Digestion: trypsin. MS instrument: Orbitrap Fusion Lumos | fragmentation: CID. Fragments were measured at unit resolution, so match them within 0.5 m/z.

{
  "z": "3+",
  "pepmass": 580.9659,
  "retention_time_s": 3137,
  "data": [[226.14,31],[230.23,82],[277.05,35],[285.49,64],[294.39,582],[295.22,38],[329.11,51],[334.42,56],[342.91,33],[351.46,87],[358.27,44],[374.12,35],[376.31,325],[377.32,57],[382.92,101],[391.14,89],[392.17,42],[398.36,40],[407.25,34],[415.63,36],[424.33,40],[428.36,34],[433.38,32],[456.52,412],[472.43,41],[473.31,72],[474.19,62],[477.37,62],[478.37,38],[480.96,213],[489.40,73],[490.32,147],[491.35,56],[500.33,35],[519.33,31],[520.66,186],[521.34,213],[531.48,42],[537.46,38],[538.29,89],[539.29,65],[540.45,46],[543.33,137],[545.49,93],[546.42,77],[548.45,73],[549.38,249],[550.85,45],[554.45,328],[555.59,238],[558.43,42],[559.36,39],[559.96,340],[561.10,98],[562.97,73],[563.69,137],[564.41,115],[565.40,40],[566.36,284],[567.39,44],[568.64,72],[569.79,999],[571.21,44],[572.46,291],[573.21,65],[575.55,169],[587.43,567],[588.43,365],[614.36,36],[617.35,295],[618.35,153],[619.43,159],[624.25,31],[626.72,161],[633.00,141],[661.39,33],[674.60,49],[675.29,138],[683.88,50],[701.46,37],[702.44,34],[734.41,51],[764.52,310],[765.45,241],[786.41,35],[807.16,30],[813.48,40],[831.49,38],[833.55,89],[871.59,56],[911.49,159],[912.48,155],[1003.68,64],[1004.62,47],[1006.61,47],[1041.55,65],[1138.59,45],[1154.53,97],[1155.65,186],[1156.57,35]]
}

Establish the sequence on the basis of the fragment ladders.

With a charge of 3+, the precursor at m/z 580.9659 amounts to 1739.876 Da as a neutral molecule.

The y ladder begins at 19.018 (water plus a proton) and is read from the C-terminus:
y1 376.31: +357.29 = K(+229.16)
y2 490.32: +114.01 = N
y3 587.43: +97.11 = P
y4 701.46: +114.03 = N
End of the y ladder to MH+: 1039.42 = an unassigned stretch

b series, read from the N-terminus, beginning at a proton (1.007):
b? 617.35: +616.34 = an unassigned stretch
b? 764.52: +147.17 = F
b? 911.49: +146.97 = maybe F, or M(+15.99)
b? 1154.53: +243.04 = possibly D + Q, or E + N, or G + W, or R + S (order not shown)
What is left from the last b ion to MH+ less water: 568.34 = an unassigned stretch

Between the cleavages of b 911.49 and y 701.46, by the precursor mass: 128.94 = E

Result: <gap 616.34>F<gap 146.97>ENPNK[+229.1629], incomplete where a mass is shown.

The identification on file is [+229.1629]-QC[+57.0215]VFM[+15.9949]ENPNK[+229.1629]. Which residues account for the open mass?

The gap of 616.34 is [+229.1629]-QC[+57.0215]V, calculated 616.321.
The gap of 146.97 is M[+15.9949], calculated 147.035.
The whole peptide comes to 1739.874 Da, against 1739.876 measured.

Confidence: 0.99
Annotated peaks: 294.39 y3^2; 351.46 y4^2; 376.31 y1; 377.32 y1 13C; 382.92 b4^2; 456.52 b5^2; 473.31 y2-NH3; 489.40 y6^2; 490.32 y2; 491.35 y2 13C; 500.33 b2-H2O; 520.66 b6^2; 562.97 y7^2; 587.43 y3; 617.35 b3; 618.35 b3 13C; 626.72 b8^2; 701.46 y4; 764.52 b4; 911.49 b5; 1154.53 b7